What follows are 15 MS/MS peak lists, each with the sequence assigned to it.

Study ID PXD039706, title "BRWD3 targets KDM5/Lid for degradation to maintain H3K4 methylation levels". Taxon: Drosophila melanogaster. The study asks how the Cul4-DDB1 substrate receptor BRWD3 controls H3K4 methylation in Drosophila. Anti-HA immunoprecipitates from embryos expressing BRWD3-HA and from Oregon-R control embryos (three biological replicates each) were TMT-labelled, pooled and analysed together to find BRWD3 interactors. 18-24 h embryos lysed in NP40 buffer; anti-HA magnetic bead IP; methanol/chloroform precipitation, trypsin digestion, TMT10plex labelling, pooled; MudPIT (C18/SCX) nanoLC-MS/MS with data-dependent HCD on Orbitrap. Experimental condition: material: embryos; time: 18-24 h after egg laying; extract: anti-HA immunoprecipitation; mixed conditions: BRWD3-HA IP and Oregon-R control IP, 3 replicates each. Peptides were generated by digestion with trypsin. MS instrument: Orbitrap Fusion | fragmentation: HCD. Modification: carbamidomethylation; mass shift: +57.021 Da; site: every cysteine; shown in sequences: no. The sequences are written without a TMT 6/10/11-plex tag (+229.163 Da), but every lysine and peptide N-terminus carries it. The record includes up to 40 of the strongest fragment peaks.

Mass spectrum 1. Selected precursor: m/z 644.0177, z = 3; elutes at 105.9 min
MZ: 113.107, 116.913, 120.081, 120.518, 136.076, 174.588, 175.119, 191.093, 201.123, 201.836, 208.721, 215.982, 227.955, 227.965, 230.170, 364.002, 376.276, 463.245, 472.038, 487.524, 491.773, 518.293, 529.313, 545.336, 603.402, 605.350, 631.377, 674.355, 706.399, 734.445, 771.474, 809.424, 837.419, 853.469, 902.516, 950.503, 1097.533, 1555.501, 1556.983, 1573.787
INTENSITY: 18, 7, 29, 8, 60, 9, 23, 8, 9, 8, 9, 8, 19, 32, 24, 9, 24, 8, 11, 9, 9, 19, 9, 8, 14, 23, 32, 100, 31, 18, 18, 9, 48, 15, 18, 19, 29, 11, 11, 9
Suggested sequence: FLDTFEDVMNLK
Certainty: high, 99%
Next best: none
Modified residues: only the fixed ones
Theoretical neutral mass: 1929.0323 Da
Intensity explained: 26%
Backbone bonds with an ion: 7 of 11
Stretches of unproven order: F1-D3, E6-D7, N10-L11
Identified fragments: 120.081 immonium F | 230.170 intact tag | 376.276 y1 | 603.402 y3 | 605.350 b3 | 706.399 b4 | 734.445 y4 | 853.469 b5 | 1097.533 b7

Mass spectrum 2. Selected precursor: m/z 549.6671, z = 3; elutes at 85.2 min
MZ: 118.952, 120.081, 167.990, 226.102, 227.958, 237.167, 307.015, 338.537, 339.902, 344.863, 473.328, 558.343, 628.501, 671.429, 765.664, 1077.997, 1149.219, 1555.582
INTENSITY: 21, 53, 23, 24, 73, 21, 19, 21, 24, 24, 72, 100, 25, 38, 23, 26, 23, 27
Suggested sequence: LSQIIQDFPK
Certainty: fairly high, 90%
Next best: none
Modified residues: only the fixed ones
Theoretical neutral mass: 1645.9809 Da
Intensity explained: 45%
Backbone bonds with an ion: 3 of 9
Stretches of unproven order: L1-Q3, I5-F8, P9-K10
Identified fragments: 120.081 immonium F | 237.167 y2^2 | 473.328 y2 | 558.343 b3 | 671.429 b4

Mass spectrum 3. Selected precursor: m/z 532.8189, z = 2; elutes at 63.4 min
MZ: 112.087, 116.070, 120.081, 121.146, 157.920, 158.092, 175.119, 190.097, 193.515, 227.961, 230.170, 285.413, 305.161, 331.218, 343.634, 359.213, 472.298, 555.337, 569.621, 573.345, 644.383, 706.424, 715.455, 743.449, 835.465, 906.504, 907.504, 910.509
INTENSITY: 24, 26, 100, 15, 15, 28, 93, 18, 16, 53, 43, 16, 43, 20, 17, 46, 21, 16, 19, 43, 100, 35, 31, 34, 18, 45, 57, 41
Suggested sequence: ELTAVFR
Certainty: high, 99%
Next best: none
Modified residues: only the fixed ones
Theoretical neutral mass: 1063.6229 Da
Intensity explained: 66%
Backbone bonds with an ion: 6 of 6
Stretches of unproven order: none
Identified fragments: 112.087 immonium R-NH3 | 120.081 immonium F | 158.092 y1-NH3 | 175.119 y1 | 230.170 intact tag | 305.161 y2-NH3 | 331.218 a1 | 359.213 b1 | 472.298 b2 | 555.337 b3-H2O | 573.345 b3 | 644.383 b4 | 706.424 y6 | 715.455 a5 | 743.449 b5

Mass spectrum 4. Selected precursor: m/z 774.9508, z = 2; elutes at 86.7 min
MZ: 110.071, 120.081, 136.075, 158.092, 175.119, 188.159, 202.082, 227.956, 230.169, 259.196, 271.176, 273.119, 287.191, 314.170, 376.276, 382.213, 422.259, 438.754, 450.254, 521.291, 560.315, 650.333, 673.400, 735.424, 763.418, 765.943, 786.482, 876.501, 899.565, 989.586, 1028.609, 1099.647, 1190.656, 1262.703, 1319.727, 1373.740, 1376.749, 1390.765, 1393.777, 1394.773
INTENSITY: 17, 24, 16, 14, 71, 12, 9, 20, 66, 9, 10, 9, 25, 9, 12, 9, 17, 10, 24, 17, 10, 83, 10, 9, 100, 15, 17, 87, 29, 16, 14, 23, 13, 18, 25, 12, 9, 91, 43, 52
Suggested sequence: GYAELLISNAIR
Certainty: high, 99%
Next best: none
Modified residues: only the fixed ones
Theoretical neutral mass: 1547.8874 Da
Intensity explained: 69%
Backbone bonds with an ion: 9 of 11
Stretches of unproven order: S8-N9, A10-I11
Identified fragments: 136.075 immonium Y | 158.092 y1-NH3 | 175.119 y1 | 202.082 internal SN | 230.169 intact tag | 259.196 a1 | 271.176 y2-NH3 | 273.119 internal SNA | 287.191 b1 | 314.170 internal AEL | 422.259 a2 | 450.254 b2 | 521.291 b3 | 560.315 y5 | 650.333 b4 | 673.400 y6 | 735.424 a5 | 763.418 b5 | 765.943 prec-H2O^2 | 786.482 y7 | 876.501 b6 | 899.565 y8 | 989.586 b7 | 1028.609 y9 | 1099.647 y10 | 1190.656 b9 | 1262.703 y11

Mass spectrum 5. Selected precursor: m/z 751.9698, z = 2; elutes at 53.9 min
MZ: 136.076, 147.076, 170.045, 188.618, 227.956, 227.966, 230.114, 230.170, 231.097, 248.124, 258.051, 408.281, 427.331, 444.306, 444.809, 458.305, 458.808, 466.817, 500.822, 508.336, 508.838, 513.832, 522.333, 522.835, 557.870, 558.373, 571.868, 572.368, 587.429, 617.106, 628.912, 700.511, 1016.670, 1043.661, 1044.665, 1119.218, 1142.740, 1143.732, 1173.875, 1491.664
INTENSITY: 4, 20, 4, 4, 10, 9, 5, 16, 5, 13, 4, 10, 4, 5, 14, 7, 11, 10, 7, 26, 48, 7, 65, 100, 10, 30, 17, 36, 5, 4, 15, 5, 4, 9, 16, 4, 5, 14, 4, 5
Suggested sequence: KINTQVITQ
Certainty: high, 99%
Next best: none
Modified residues: only the fixed ones
Theoretical neutral mass: 1501.9234 Da
Intensity explained: 28%
Backbone bonds with an ion: 7 of 8
Stretches of unproven order: N3-T4
Identified fragments: 147.076 y1 | 230.114 y2-H2O | 230.170 intact tag | 231.097 y2-NH3 | 248.124 y2 | 458.305 b4^2 | 522.333 b5^2 | 571.868 b6^2 | 587.429 b1 | 700.511 b2 | 1043.661 b5

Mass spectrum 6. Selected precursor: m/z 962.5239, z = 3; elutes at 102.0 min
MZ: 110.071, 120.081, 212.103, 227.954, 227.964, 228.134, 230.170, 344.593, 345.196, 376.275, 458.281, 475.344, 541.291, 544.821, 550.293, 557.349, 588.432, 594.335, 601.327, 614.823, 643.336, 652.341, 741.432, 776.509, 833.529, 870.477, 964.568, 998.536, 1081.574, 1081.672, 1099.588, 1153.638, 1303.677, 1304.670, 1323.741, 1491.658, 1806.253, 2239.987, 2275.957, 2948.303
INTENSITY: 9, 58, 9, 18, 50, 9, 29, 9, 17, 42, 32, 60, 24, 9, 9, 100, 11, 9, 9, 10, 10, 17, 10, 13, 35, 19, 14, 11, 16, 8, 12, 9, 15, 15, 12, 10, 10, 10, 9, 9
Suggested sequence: DIVPSEQTFGFLGLGMMGSTIVK
Certainty: high, 99%
Next best: none
Modified residues: only the fixed ones
Theoretical neutral mass: 2884.5484 Da
Intensity explained: 66%
Backbone bonds with an ion: 14 of 22
Stretches of unproven order: P4-S5, F9-G10, F11-M16, S19-T20
Identified fragments: 120.081 immonium F | 228.134 internal GLG | 230.170 intact tag | 345.196 b1 | 376.275 y1 | 458.281 b2 | 475.344 y2 | 557.349 b3 | 588.432 y3 | 741.432 b5 | 776.509 y5 | 833.529 y6 | 870.477 b6 | 964.568 y7 | 998.536 b7 | 1081.574 b8-H2O | 1099.588 b8 | 1303.677 b10 | 1304.670 b10 iso1

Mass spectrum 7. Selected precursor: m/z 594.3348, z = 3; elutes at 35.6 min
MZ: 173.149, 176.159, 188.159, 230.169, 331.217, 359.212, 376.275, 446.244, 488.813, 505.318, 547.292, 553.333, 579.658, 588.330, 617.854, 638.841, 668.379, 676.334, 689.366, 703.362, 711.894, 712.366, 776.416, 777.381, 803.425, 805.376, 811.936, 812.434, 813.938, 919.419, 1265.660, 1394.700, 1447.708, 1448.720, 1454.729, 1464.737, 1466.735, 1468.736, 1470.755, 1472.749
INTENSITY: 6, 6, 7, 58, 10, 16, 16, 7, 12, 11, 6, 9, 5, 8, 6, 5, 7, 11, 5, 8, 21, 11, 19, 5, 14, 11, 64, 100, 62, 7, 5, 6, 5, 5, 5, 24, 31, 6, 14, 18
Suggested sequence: ESTEENKEK
Certainty: high, 99%
Next best: none
Modified residues: only the fixed ones
Theoretical neutral mass: 1779.9823 Da
Intensity explained: 36%
Backbone bonds with an ion: 8 of 8
Stretches of unproven order: none
Identified fragments: 230.169 intact tag | 331.217 a1 | 359.212 b1 | 376.275 y1 | 446.244 b2 | 488.813 y4^2 | 505.318 y2 | 547.292 b3 | 553.333 y5^2 | 588.330 prec-H2O^3 | 617.854 y6^2 | 638.841 b7^2 | 668.379 y7^2 | 676.334 b4 | 703.362 b8^2 | 711.894 y8^2 | 777.381 a5 | 805.376 b5 | 919.419 b6

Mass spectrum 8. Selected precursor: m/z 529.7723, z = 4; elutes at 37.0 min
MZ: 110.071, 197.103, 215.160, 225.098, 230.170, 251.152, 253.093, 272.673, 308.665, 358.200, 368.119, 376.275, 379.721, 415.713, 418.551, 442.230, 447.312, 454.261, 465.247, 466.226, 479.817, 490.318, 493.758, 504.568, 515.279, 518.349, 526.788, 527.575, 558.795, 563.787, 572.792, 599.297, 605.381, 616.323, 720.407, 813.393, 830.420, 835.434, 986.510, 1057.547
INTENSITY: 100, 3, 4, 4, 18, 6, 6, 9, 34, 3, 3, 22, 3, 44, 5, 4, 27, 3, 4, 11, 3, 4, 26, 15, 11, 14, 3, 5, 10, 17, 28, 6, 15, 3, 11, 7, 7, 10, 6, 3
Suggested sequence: RDDVDVGASHDDSAAK
Certainty: high, 99%
Next best: none
Modified residues: only the fixed ones
Theoretical neutral mass: 2115.0598 Da
Intensity explained: 87%
Backbone bonds with an ion: 14 of 15
Stretches of unproven order: R1-D2
Identified fragments: 110.071 immonium H | 197.103 internal SH-CO | 225.098 internal SH | 230.170 intact tag | 251.152 b2^2 | 253.093 internal HD | 308.665 b3^2 | 358.200 b4^2 | 368.119 internal HDD | 376.275 y1 | 415.713 b5^2 | 447.312 y2 | 465.247 b6^2 | 466.226 b11^3 | 493.758 b7^2 | 504.568 b12^3 | 518.349 y3 | 563.787 b9-H2O^2 | 572.792 b9^2 | 599.297 b3-NH3 | 605.381 y4 | 616.323 b3 | 720.407 y5 | 813.393 b5-NH3 | 830.420 b5 | 835.434 y6 | 986.510 b7 | 1057.547 b8

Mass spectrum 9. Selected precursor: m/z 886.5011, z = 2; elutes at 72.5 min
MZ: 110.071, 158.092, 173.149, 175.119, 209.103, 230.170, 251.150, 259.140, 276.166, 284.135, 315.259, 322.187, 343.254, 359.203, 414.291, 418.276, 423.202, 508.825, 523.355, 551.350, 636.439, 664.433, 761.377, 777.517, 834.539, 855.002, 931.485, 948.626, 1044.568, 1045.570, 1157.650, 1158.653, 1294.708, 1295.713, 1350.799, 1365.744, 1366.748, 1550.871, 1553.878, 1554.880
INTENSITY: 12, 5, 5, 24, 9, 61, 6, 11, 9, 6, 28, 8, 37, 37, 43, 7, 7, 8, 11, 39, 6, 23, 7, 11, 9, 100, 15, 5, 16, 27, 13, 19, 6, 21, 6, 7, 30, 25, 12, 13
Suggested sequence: IAHLLGLSVTDM(+15.99)TR
Certainty: high, 99%
Next best: none
Modified residues: oxidation on M12
Theoretical neutral mass: 1770.9865 Da
Intensity explained: 64%
Backbone bonds with an ion: 9 of 13
Stretches of unproven order: L7-D11
Identified fragments: 110.071 immonium H | 158.092 y1-NH3 | 175.119 y1 | 230.170 intact tag | 259.140 y2-NH3 | 276.166 y2 | 315.259 a1 | 322.187 internal AHL | 343.254 b1 | 359.203 y3-CH4SO | 414.291 b2 | 423.202 y3 | 508.825 b8-H2O^2 | 523.355 a3 | 551.350 b3 | 636.439 a4 | 664.433 b4 | 761.377 y7-CH4SO | 777.517 b5 | 834.539 b6 | 931.485 y9-CH4SO | 1044.568 y10-CH4SO | 1157.650 y11-CH4SO | 1158.653 y11-CH4SO iso1 | 1294.708 y12-CH4SO | 1365.744 y13-CH4SO

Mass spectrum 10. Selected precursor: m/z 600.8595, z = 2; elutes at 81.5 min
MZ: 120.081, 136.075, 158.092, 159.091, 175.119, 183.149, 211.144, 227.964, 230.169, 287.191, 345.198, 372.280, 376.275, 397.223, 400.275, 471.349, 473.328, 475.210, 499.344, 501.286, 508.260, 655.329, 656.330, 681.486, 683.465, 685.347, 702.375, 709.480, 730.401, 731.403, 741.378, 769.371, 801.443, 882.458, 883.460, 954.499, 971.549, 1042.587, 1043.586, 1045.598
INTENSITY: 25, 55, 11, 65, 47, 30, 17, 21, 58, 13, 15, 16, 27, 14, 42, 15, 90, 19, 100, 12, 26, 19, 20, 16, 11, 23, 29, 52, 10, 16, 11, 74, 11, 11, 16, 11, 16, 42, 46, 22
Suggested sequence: GLVPLWMR
Certainty: high, 99%
Next best: none
Modified residues: only the fixed ones
Theoretical neutral mass: 1199.7052 Da
Intensity explained: 45%
Backbone bonds with an ion: 5 of 7
Stretches of unproven order: P4-L5, W6-M7
Identified fragments: 158.092 y1-NH3 | 159.091 immonium W | 175.119 y1 | 230.169 intact tag | 287.191 b1 | 372.280 a2 | 397.223 internal PLW | 400.275 b2 | 471.349 a3 | 475.210 y3-NH3 | 499.344 b3 | 681.486 a5 | 685.347 y5-NH3 | 702.375 y5 | 709.480 b5 | 801.443 y6

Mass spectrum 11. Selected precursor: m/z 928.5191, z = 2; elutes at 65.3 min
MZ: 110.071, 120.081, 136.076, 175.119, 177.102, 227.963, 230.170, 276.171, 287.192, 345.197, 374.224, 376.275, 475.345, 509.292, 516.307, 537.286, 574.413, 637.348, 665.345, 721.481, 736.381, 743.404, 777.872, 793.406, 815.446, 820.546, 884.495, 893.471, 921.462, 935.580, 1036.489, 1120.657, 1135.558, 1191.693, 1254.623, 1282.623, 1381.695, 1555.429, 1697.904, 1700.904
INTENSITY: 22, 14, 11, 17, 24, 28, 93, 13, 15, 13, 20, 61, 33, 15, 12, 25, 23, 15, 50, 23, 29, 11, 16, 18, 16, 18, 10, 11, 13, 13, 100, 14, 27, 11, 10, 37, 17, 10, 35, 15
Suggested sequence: GSYQAGQDVFVVK
Certainty: high, 99%
Next best: none
Modified residues: only the fixed ones
Theoretical neutral mass: 1855.0245 Da
Intensity explained: 75%
Backbone bonds with an ion: 12 of 12
Stretches of unproven order: none
Identified fragments: 120.081 immonium F | 136.076 immonium Y | 230.170 intact tag | 287.192 b1 | 374.224 b2 | 376.275 y1 | 475.345 y2 | 509.292 a3 | 537.286 b3 | 574.413 y3 | 637.348 a4 | 665.345 b4 | 721.481 y4 | 736.381 b5 | 793.406 b6 | 820.546 y5 | 893.471 a7 | 921.462 b7 | 935.580 y6 | 1036.489 b8 | 1120.657 y8 | 1135.558 b9 | 1191.693 y9 | 1254.623 a10 | 1282.623 b10 | 1381.695 b11

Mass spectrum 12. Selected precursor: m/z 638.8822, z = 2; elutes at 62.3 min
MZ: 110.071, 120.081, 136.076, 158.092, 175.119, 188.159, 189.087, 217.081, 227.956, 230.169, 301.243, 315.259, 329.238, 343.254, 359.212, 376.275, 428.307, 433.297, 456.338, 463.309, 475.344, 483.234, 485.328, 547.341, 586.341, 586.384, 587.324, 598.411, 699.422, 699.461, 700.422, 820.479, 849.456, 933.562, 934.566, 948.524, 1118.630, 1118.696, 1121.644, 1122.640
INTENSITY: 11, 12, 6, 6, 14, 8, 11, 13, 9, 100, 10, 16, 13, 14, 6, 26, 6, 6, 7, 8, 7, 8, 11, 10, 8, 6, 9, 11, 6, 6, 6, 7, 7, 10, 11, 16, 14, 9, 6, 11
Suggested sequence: VVGLTQQFR
Certainty: high, 99%
Next best: none
Modified residues: only the fixed ones
Theoretical neutral mass: 1275.7502 Da
Intensity explained: 44%
Backbone bonds with an ion: 6 of 8
Stretches of unproven order: Q6-F8
Identified fragments: 120.081 immonium F | 158.092 y1-NH3 | 175.119 y1 | 230.169 intact tag | 301.243 a1 | 329.238 b1 | 428.307 b2 | 485.328 b3 | 598.411 b4 | 699.461 b5 | 849.456 y7 | 948.524 y8

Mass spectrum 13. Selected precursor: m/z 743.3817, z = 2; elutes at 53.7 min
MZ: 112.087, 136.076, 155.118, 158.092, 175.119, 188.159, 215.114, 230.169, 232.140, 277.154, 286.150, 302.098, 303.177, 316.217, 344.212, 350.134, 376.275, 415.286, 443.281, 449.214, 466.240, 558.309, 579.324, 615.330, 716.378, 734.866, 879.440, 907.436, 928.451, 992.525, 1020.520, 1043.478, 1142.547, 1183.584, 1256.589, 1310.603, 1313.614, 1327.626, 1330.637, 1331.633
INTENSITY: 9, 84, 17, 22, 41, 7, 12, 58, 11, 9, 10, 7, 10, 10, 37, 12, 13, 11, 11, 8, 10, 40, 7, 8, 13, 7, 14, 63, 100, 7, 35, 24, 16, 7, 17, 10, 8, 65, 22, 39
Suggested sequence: NVDGEYLYAGR
Certainty: high, 99%
Next best: none
Modified residues: only the fixed ones
Theoretical neutral mass: 1484.7462 Da
Intensity explained: 77%
Backbone bonds with an ion: 9 of 10
Stretches of unproven order: E5-Y6
Identified fragments: 112.087 immonium R-NH3 | 136.076 immonium Y | 158.092 y1-NH3 | 175.119 y1 | 215.114 y2-NH3 | 230.169 intact tag | 232.140 y2 | 277.154 internal YL | 286.150 y3-NH3 | 302.098 internal DGE | 303.177 y3 | 316.217 a1 | 344.212 b1 | 350.134 internal GEY | 415.286 a2 | 443.281 b2 | 449.214 y4-NH3 | 466.240 y4 | 558.309 b3 | 579.324 y5 | 615.330 b4 | 734.866 prec-NH3^2 | 879.440 a6 | 907.436 b6 | 928.451 y8 | 992.525 a7 | 1020.520 b7 | 1043.478 y9 | 1142.547 y10 | 1183.584 b8

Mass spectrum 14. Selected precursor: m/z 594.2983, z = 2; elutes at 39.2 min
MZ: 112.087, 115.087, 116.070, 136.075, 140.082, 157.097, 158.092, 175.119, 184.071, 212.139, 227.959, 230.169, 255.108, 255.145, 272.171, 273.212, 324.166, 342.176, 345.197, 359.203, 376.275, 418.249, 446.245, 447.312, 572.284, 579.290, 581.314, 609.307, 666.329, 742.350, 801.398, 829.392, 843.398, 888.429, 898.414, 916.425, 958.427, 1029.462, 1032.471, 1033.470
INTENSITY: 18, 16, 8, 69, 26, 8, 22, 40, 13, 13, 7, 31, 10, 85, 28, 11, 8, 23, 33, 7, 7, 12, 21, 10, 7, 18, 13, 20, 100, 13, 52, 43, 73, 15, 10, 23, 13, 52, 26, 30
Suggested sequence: DTYGYSPR
Certainty: high, 99%
Next best: none
Modified residues: only the fixed ones
Theoretical neutral mass: 1186.5821 Da
Intensity explained: 74%
Backbone bonds with an ion: 7 of 7
Stretches of unproven order: none
Identified fragments: 112.087 immonium R-NH3 | 136.075 immonium Y | 158.092 y1-NH3 | 175.119 y1 | 230.169 intact tag | 255.145 y2-NH3 | 272.171 y2 | 342.176 y3-NH3 | 345.197 b1 | 359.203 y3 | 418.249 a2 | 446.245 b2 | 579.290 y5 | 581.314 a3 | 609.307 b3 | 666.329 b4 | 742.350 y6 | 801.398 a5 | 829.392 b5 | 843.398 y7 | 888.429 a6 | 898.414 b6-H2O | 916.425 b6

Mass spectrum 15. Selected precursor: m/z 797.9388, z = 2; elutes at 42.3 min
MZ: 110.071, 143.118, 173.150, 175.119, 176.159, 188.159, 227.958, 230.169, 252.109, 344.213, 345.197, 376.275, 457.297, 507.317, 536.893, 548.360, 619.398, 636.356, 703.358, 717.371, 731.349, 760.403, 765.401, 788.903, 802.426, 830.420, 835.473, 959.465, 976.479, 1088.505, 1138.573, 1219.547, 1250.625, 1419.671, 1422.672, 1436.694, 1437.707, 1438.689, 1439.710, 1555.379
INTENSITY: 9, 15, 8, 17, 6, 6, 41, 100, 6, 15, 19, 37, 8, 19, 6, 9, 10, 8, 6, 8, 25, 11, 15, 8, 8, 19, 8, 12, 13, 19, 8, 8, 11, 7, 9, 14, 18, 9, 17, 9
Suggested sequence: NLSTDTDATKA
Certainty: high, 99%
Next best: none
Modified residues: only the fixed ones
Theoretical neutral mass: 1593.8616 Da
Intensity explained: 30%
Backbone bonds with an ion: 5 of 10
Stretches of unproven order: S3-D5, T6-D7, T9-A11
Identified fragments: 230.169 intact tag | 344.213 b1 | 457.297 b2 | 548.360 y3 | 619.398 y4 | 760.403 b5 | 835.473 y6 | 976.479 b7 | 1138.573 y9